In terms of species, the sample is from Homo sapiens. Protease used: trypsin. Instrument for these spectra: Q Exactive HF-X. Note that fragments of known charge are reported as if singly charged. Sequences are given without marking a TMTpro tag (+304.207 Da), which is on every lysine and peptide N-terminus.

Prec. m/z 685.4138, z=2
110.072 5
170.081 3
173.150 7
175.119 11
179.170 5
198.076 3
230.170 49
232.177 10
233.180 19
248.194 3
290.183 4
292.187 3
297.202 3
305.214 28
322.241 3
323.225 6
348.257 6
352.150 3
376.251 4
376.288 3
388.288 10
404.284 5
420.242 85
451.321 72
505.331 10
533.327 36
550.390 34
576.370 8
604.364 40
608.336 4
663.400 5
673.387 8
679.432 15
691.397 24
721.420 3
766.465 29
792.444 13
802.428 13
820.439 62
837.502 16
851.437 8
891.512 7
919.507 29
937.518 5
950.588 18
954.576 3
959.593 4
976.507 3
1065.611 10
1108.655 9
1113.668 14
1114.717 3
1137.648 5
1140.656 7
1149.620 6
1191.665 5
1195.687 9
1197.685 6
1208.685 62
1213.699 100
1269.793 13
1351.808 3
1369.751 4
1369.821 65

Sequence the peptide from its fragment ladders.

The precursor at m/z 685.4138 with charge 2+ has a neutral mass of 1368.813 Da.

y series (read from the C-terminus; start 19.018, water plus a proton):
y1 451.321: +432.303 = K(+304.21)
y2 550.390: +99.069 = V
y3 679.432: +129.042 = E
y4 766.465: +87.033 = S
y5 837.502: +71.037 = A
y6 950.588: +113.086 = L/I
MH+ - last y ion: 419.23 = D with the terminal +304.21

b ions: N-terminus first, starting mass one proton (1.007):
b1 420.242: +419.235 = D with the terminal +304.21
b2 533.327: +113.085 = L/I
b3 604.364: +71.037 = A
b4 691.397: +87.033 = S
b5 820.439: +129.042 = E
b6 919.507: +99.068 = V
Final b -> MH+ less water: 432.30 = K(+304.21)

So the match is DLASEVK, and its mass works out to 1368.811 Da. Caveat: nothing in these steps tells L from I.

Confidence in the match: 0.99
Identified fragments:
* 305.214 = whole tag
* 420.242 = b1+
* 451.321 = y1+
* 505.331 = a2+
* 533.327 = b2+
* 550.390 = y2+
* 576.370 = a3+
* 604.364 = b3+
* 663.400 = a4+
* 673.387 = b4-H2O+
* 679.432 = y3+
* 691.397 = b4+
* 766.465 = y4+
* 792.444 = a5+
* 802.428 = b5-H2O+
* 820.439 = b5+
* 837.502 = y5+
* 891.512 = a6+
* 919.507 = b6+
* 950.588 = y6+
* 1369.821 = precursor+